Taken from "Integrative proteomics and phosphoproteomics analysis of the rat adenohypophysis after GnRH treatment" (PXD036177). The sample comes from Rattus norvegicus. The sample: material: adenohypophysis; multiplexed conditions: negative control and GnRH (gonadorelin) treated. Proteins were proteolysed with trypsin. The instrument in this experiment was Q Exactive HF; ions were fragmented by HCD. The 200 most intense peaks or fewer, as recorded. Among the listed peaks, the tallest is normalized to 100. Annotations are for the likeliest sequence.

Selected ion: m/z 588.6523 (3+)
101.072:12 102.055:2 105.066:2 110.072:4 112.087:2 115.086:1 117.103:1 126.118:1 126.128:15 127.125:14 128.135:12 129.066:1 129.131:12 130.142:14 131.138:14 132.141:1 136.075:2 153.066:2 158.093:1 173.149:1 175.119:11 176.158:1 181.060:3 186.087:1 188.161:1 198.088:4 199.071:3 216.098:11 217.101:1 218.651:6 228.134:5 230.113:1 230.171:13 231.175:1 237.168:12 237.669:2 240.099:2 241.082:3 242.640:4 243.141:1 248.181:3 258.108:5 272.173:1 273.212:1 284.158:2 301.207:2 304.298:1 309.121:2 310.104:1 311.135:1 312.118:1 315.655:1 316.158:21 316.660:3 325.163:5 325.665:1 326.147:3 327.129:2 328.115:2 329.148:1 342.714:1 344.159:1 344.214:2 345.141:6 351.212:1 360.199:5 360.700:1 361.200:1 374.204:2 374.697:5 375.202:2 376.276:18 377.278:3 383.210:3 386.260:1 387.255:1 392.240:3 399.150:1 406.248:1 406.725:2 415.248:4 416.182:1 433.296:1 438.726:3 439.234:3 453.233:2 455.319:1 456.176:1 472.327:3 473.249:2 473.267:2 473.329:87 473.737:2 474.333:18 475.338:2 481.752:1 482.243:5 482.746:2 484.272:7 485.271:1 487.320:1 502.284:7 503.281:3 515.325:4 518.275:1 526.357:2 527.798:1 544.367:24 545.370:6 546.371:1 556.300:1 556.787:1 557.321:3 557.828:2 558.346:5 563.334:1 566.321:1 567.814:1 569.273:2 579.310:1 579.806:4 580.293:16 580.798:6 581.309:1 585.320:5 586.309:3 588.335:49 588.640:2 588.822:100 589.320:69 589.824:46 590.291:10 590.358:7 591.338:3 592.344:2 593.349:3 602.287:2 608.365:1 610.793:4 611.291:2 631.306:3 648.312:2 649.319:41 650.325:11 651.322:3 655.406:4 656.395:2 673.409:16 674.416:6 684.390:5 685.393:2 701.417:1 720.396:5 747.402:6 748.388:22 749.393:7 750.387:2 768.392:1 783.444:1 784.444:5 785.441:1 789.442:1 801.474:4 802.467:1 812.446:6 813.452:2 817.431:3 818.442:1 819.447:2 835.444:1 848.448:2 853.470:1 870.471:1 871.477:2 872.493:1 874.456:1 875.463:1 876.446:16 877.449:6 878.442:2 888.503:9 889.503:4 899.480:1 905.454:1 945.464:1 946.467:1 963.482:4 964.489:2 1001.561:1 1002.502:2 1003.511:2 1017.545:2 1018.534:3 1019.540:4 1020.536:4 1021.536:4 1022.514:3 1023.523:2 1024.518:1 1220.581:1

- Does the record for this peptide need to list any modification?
  Yes. Modification(s): a TMT 6/10/11-plex tag on the N-terminus, oxidation on M4 and a TMT 6/10/11-plex tag on K12.

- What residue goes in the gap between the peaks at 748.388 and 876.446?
  Measured gap 128.058 versus residue mass 128.059: a match to glutamine (Q).

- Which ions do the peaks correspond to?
  376.28,y1
473.33,y2
237.17,y2^2
544.37,y3
673.41,y4
801.47,y5
888.50,y6
344.21,b1
415.25,b2
502.28,b3
649.32,b4
748.39,b5
876.45,b6
963.48,b7
1220.58,b9
455.32,y2-H2O
526.36,y3-H2O
655.41,y4-H2O
784.44,y5-NH3
871.48,y6-NH3
484.27,b3-H2O
585.32,b4-CH4SO
631.31,b4-H2O
684.39,b5-CH4SO
812.45,b6-CH4SO
899.48,b7-CH4SO
945.46,b7-H2O
387.26,a2
720.40,a5
848.45,a6
198.09,internal QS-H2O
216.10,internal QS
228.13,internal VQ
230.11,internal QE-CO
240.10,internal QE-H2O
258.11,internal QE
311.14,internal QEA-H2O
326.15,internal QSQ-H2O
327.13,internal SQE-H2O
329.15,internal QEA
344.16,internal QSQ
345.14,internal SQE
101.07,imm Q
102.06,imm E
230.17,whole tag
126.12,tag reporter
126.13,tag reporter
127.13,tag reporter
128.14,tag reporter
129.13,tag reporter
130.14,tag reporter
131.14,tag reporter
132.14,tag reporter M+1
217.10,internal QS M+1
231.18,whole tag M+1
237.67,y2^2 M+1
377.28,y1 M+1
474.33,y2 M+1
475.34,y2 M+2
545.37,y3 M+1
546.37,y3 M+2
650.33,b4 M+1
674.42,y4 M+1
685.39,b5-CH4SO M+1
749.39,b5 M+1
785.44,y5-NH3 M+1
813.45,b6-CH4SO M+1
877.45,b6 M+1
889.50,y6 M+1
946.47,b7-H2O M+1
964.49,b7 M+1

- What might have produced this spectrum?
  [TMT6plex]-NASM[Oxidation]VQSQEAPK[TMT6plex]
ID confidence: 99%